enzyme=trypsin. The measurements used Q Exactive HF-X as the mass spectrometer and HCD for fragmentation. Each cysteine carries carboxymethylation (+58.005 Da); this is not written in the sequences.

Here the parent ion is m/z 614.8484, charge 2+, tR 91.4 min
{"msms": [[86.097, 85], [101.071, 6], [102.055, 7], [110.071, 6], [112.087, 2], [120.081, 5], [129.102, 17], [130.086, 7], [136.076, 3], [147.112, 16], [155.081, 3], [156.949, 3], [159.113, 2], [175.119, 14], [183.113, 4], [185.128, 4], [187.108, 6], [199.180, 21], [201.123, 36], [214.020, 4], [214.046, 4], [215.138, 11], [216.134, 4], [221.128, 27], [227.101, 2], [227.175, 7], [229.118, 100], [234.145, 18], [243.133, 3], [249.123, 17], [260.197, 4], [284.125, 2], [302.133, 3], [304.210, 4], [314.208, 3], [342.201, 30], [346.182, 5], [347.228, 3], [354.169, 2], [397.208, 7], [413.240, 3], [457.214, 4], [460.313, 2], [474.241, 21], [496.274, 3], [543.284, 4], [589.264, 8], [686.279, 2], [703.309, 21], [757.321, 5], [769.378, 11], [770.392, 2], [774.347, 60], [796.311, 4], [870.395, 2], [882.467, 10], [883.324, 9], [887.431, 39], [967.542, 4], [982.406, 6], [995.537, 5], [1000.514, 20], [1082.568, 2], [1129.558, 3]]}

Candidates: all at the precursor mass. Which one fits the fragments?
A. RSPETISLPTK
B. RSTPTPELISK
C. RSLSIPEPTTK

Select B (RSTPTPELISK).

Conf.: very high, 99%
Peak labels:
| m/z | ion |
|---|---|
| 86.097 | imm L/I |
| 234.145 | y2 |
| 129.102 | y1-18 |
| 147.112 | y1 |
| 769.378 | b7 |
| 882.467 | b8 |
| 130.086 | y1-17 |
| 102.055 | imm E |
| 397.208 | internal-TPTP |
| 995.537 | b9 |
| 543.284 | b5 |
| 216.134 | y2-18 |
| 967.542 | y9-18 |
| 347.228 | y3 |
| 314.208 | internal-LIS |
| 112.087 | imm R-17 |
| 460.313 | y4 |
| 1082.568 | b10 |